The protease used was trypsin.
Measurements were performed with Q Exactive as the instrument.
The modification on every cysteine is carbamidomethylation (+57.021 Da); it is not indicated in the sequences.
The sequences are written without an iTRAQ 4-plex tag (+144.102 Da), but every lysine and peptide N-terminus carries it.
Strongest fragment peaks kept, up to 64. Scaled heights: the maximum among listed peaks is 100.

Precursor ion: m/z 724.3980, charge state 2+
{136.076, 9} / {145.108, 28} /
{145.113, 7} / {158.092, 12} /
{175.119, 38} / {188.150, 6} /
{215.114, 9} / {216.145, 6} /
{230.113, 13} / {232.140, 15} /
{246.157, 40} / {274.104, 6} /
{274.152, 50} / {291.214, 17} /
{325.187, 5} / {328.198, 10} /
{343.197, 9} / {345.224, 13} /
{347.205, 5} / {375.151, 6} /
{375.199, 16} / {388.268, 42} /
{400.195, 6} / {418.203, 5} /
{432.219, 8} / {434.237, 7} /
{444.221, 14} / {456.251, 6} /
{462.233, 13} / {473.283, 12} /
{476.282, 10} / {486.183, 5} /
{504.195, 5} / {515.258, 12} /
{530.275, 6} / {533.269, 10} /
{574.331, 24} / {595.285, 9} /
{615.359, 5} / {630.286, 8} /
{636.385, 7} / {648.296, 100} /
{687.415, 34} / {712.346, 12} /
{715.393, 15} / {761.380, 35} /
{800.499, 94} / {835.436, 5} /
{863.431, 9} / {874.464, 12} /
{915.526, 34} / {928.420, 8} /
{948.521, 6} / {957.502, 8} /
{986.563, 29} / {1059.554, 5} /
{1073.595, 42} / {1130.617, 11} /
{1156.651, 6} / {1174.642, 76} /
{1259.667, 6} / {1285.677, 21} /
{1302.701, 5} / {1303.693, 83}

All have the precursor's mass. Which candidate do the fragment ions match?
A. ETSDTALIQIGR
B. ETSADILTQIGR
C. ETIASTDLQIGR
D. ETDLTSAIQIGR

Option: B; peptide: ETSADILTQIGR.

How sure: 99%
Explained peaks: [(175.119, "y1"), (232.140, "y2"), (345.224, "y3"), (473.283, "y4"), (574.331, "y5"), (687.415, "y6"), (800.499, "y7"), (915.526, "y8"), (986.563, "y9"), (1073.595, "y10"), (1174.642, "y11"), (274.152, "b1"), (375.199, "b2"), (462.233, "b3"), (533.269, "b4"), (648.296, "b5"), (761.380, "b6"), (874.464, "b7"), (158.092, "y1-17"), (215.114, "y2-17"), (328.198, "y3-17"), (444.221, "b3-18"), (515.258, "b4-18"), (630.286, "b5-18"), (957.502, "b8-18"), (246.157, "a1"), (347.205, "a2"), (434.237, "a3"), (715.393, "precursor-18^2+"), (230.113, "internal-TQ"), (274.104, "internal-SAD"), (325.187, "internal-LTQ-18"), (343.197, "internal-LTQ"), (375.151, "internal-TSAD"), (145.108, "tag ion")]